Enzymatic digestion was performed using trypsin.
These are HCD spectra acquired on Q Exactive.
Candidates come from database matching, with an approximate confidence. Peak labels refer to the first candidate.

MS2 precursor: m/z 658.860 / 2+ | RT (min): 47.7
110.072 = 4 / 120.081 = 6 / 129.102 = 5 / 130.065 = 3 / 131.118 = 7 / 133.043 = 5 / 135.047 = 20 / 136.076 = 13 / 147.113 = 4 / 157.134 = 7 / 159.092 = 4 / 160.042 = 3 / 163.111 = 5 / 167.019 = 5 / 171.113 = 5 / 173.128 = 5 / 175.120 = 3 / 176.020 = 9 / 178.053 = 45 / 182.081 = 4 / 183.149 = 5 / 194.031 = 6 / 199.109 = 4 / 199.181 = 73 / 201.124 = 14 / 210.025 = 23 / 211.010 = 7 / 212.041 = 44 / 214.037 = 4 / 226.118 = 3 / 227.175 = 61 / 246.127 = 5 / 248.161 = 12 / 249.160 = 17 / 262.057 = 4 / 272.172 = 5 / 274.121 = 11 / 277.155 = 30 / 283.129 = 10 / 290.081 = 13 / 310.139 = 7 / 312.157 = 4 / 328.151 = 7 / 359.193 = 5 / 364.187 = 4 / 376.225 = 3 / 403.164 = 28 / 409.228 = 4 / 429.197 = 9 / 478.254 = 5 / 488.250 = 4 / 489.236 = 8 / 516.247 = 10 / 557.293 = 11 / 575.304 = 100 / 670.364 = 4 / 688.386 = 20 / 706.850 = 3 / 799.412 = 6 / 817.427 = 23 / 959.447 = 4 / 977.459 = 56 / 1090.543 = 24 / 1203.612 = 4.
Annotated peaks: 129.102 (y1-H2O); 133.043 (C(cam) immonium); 147.113 (y1); 171.113 (int. PT-CO); 199.109 (int. PT); 199.181 (a2); 227.175 (b2); 246.127 (int. IC(+57.02)-CO); 248.161 (y2); 274.121 (int. IC(+57.02)); 290.081 (int. C(+57.02)E); 310.139 (int. PTE-H2O); 328.151 (int. PTE); 359.193 (y3-H2O); 403.164 (int. IC(+57.02)E); 429.197 (int. PTET); 478.254 (y4); 489.236 (y8++); 516.247 (int. LIC(+57.02)E); 557.293 (y5-H2O); 575.304 (y5); 688.386 (y6); 799.412 (y7-H2O); 817.427 (y7); 959.447 (y8-H2O); 977.459 (y8); 1090.543 (y9)
What it could be: {"LLIC(+57.02)EIPTETK": "99%"}
Calculated mass: 1315.7057 Da; Bonds covered: 8 of 10; Observed mass: 1315.705 Da